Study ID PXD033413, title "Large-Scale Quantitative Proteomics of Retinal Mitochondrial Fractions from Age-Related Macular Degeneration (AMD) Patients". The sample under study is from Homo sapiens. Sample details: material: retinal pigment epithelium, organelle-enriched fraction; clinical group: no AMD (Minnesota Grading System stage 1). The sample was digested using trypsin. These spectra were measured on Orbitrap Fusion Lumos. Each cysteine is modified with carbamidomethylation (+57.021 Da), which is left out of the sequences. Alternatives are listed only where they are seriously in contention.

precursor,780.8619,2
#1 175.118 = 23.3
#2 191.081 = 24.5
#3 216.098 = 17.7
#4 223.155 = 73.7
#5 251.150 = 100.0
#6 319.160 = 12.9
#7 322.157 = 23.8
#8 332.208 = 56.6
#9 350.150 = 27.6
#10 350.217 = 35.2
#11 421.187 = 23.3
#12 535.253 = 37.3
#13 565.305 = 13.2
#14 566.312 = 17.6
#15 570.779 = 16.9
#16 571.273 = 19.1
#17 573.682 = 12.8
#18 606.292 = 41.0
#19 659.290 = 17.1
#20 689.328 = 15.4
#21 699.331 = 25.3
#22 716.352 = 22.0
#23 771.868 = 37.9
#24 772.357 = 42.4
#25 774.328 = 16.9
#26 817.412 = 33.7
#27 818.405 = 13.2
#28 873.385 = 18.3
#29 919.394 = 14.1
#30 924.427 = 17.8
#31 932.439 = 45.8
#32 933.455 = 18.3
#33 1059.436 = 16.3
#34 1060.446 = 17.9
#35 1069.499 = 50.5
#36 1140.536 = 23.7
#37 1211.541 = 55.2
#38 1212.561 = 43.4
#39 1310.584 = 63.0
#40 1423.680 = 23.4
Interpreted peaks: y1 = 175.12, y6 = 689.33, y7 = 817.41, y8 = 932.44, y9 = 1069.50, y9^2+ = 535.25, y10 = 1140.54, y10^2+ = 570.78, y11^2+ = 606.29, y12^2+ = 699.33, b2 = 350.15, b3 = 421.19, a2 = 322.16, p-H2O^2+ = 771.87, p-NH3^2+ = 772.36
Suggested sequence: YWAAHDKEEAANR, 0.99
PTMs: none
Chemical formula: C68H97N21O22
Monoisotopic mass: 1559.7117 Da
Error: -1.6 ppm
Backbone bonds with an ion: 8 of 12
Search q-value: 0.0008
Protein: Contactin-1 (CNTN1, Q12860)
Location: 844-856
Observed mass: 1559.709 Da